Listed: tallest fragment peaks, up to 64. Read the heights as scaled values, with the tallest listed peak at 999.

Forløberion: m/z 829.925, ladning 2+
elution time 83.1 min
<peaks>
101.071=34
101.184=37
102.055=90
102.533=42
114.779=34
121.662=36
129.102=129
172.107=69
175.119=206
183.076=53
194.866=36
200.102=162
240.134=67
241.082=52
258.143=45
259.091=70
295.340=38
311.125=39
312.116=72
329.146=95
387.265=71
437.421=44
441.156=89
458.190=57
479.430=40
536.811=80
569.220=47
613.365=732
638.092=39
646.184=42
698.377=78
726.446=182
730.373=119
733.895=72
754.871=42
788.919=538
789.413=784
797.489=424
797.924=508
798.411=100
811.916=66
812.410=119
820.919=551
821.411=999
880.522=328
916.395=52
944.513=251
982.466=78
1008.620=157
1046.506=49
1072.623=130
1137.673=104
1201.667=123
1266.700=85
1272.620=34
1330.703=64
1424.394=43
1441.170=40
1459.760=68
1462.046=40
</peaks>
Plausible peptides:
1. QAEEEKM[Oxidation]ALPELVR, high
Theoretical neutral mass: 1657.8345 Da; Bond coverage: 10 of 13; Source protein: Ubiquitin carboxyl-terminal hydrolase 5 (USP5, P45974); Organism: Homo sapiens; Order not shown by the fragments: Q1-A2, P10-E11, L12-V13
Peak assignments: 101.071 a1, 102.055 imm E, 172.107 a2, 175.119 y1, 183.076 b2-NH3, 200.102 b2, 240.134 int(EK-H2O), 241.082 int(EE-H2O), 258.143 int(EK), 259.091 int(EE), 312.116 b3-NH3, 329.146 b3, 387.265 y3, 441.156 b4-NH3, 458.190 b4, 536.811 y9(2+), 569.220 b5-H2O, 613.365 y5, 698.377 y12-CH4SO(2+), 726.446 y6, 730.373 y12(2+), 797.489 y7, 797.924 p-CH4SO(2+), 820.919 p-H2O(2+), 821.411 p-NH3(2+), 880.522 y8-CH4SO, 944.513 y8, 1008.620 y9-CH4SO, 1072.623 y9, 1201.667 y10, 1266.700 y11-CH4SO, 1330.703 y11, 1459.760 y12

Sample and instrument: The sample under study is from Homo sapiens. Protease used: trypsin. Fragment ions were generated by HCD.